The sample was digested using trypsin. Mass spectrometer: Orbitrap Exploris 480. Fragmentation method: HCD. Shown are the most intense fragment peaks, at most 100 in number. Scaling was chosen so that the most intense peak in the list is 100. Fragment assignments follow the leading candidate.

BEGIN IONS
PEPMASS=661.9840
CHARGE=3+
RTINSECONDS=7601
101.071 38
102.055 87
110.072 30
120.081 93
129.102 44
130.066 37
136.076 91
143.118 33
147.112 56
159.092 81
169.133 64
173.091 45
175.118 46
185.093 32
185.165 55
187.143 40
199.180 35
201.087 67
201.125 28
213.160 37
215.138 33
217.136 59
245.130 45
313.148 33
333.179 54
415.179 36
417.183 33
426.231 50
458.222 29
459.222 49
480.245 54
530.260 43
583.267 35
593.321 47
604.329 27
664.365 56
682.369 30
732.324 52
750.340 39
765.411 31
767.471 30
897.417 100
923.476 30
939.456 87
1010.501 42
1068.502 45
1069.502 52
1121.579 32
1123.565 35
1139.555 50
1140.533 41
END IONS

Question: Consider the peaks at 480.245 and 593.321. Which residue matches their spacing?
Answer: A difference of 113.076 is observed; it matches leucine or isoleucine (L/I), residue mass 113.084.

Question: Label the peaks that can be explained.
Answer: y1 = 147.112, y3 = 333.179, y4 = 480.245, y5 = 593.321, y6 = 664.365, y9 = 939.456, y10 = 1068.502, y11 = 1139.555, b2 = 245.130, b7 = 732.324, y1-H2O = 129.102, y2-NH3^2 = 130.066, a2 = 217.136, int. DDAI = 415.179, immonium E = 102.055, immonium F = 120.081, y10 iso1 = 1069.502

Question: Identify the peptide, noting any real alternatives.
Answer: LMSVDDAIAEGAM(+15.99)ALFGEK - 99%

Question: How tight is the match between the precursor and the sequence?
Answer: Using the theoretical m/z of 661.9849, one obtains an error of -1.4 ppm.

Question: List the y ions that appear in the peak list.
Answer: y1, y3, y4, y5, y6, y9, y10 and y11.

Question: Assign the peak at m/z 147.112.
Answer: Ion y1 is the peak at m/z 147.112: the last residue (K), charge 1+.